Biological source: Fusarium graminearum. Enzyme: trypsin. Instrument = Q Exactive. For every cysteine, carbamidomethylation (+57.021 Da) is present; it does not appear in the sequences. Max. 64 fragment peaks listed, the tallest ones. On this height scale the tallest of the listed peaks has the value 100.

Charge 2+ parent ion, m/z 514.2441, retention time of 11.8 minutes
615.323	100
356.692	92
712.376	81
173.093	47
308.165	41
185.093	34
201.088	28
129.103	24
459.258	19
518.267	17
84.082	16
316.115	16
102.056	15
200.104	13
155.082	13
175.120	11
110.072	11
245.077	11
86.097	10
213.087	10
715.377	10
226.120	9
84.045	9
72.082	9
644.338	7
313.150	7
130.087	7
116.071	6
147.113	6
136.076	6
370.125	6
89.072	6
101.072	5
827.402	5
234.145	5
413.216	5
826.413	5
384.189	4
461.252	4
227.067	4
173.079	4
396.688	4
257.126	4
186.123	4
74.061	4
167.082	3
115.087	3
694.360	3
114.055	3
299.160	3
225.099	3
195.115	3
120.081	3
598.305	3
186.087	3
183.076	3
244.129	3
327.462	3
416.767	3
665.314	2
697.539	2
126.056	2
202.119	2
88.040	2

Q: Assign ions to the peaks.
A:
615.323,y6
356.692,y7²⁺
712.376,y7
173.093,a2
308.165,y6²⁺
185.093,internal DP-CO
201.088,b2
518.267,y5
316.115,b3
102.056,E immonium
155.082,internal PG
175.120,y1
245.077,internal ED
213.087,internal DP
84.045,E-H2O immonium
827.402,y8
461.252,y4
227.067,internal ED-H2O
74.061,T immonium
694.360,y7-H2O
299.160,y6-H2O²⁺
195.115,internal PP
186.087,internal NA
183.076,b2-H2O
88.040,D immonium

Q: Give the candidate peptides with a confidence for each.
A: AEDPPGTNAR (prob. 0.99)

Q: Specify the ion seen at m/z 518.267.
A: Identity of m/z 518.267: y5 - the last 5 residues (GTNAR), charge 1+.

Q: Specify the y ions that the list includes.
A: y1, y4, y5, y6, y7 and y8.

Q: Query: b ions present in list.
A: b2 and b3.